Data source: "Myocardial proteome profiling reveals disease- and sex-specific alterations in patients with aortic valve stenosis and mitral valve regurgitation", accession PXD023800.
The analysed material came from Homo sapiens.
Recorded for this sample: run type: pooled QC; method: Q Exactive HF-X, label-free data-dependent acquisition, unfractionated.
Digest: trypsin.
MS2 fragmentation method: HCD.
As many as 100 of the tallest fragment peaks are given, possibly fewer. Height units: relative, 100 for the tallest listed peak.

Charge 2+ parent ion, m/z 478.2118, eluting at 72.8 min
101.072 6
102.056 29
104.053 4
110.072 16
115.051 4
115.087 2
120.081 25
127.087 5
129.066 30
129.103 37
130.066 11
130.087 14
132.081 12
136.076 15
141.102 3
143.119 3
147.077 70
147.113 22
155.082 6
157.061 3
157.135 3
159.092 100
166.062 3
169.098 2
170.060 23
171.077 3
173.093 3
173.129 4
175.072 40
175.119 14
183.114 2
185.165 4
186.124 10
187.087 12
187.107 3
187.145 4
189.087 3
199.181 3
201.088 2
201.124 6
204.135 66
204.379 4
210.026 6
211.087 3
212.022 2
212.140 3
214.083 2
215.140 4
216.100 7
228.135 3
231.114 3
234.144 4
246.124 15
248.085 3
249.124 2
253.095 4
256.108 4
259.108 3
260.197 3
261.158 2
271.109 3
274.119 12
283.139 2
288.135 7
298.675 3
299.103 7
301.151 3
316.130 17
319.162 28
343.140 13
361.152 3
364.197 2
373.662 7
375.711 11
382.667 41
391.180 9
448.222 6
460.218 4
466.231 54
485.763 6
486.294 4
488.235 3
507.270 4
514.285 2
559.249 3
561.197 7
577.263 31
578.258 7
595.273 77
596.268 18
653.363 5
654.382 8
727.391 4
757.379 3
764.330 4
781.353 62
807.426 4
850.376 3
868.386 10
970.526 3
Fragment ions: 147.113: y1 +K; 204.135: y2 +G; 319.162: y3 +D; 466.231: y4 +F; 595.273: y5 +E; 781.353: y6 +W; 391.180: y6^2; 868.386: y7 +S; 175.072: b2 +SS; 361.152: b3 +W; 129.103: y1-H2O; 130.087: y1-NH3; 186.124: y2-H2O; 187.107: y2-NH3; 301.151: y3-H2O; 448.222: y4-H2O; 577.263: y5-H2O; 764.330: y6-NH3; 382.667: y6-NH3^2; 850.376: y7-H2O; 157.061: b2-H2O; 343.140: b3-H2O; 147.077: a2; 246.124: int SW-CO; 256.108: int SW-H2O; 274.119: int SW; 288.135: int WE-CO; 316.130: int WE; 102.056: imm E; 120.081: imm F; 159.092: imm W
Putative peptide: SSWEFDGK - 99%
PTMs: none; Chemical formula: C43H58N10O15; Explained intensity: 68%; Cleavages seen: 7 of 7; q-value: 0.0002; Source protein: Titin (TTN, Q8WZ42); Residues: 16769-16776; Neutral mass: 954.409 Da